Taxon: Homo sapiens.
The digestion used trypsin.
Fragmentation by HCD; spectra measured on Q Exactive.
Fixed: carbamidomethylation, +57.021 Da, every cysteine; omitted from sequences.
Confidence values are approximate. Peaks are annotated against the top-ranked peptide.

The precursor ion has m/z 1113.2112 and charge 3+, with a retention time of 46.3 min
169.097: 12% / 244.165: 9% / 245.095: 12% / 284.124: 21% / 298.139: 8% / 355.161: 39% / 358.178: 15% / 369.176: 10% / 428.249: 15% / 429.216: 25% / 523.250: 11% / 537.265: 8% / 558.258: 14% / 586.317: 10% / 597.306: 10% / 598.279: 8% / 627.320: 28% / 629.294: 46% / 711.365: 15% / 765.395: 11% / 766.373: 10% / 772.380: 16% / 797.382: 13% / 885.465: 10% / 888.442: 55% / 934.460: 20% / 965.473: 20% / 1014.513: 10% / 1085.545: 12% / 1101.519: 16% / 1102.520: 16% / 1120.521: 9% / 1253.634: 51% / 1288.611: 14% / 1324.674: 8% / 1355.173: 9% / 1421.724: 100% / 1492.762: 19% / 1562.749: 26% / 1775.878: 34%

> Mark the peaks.
internal AP 169.097 | y(2) 244.165 | internal PM[Oxidation] 245.095 | internal PGE 284.124 | b(3) 298.139 | internal APGE 355.161 | internal PM[Oxidation]L 358.178 | internal APAE 369.176 | y(4) 428.249 | internal PM[Oxidation]LA 429.216 | internal PGEAPA 523.250 | internal PAPAEA 537.265 | b(5) 558.258 | y(6) 586.317 | internal PM[Oxidation]LAPA 597.306 | y(13)^2 627.320 | b(6) 629.294 | y(15)^2 711.365 | y(8) 772.380 | b(8) 797.382 | y(9) 885.465 | y(19)^2 888.442 | b(10) 965.473 | y(10) 1014.513 | y(11) 1085.545 | y(13) 1253.634 | y(14) 1324.674 | y(30)^2 1355.173 | y(15) 1421.724 | y(16) 1492.762 | b(17) 1562.749 | y(19) 1775.878

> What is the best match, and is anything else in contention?
AEPM[Oxidation]LAPAPAPAEATGAPGEAPAPAAELGESAPSPK
Confidence: confident

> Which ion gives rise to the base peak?
What appears at m/z 1421.724 is y(15), namely the last 15 residues (PAPAAELGESAPSPK), charge 1+.

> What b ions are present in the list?
b3, b5, b6, b8, b10 and b17.

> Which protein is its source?
Myosin-binding protein C, cardiac-type (MYBPC3, Q14896), residues 100 to 135.

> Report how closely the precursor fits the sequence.
Theory gives m/z 1113.2134; the error is then -2.0 ppm.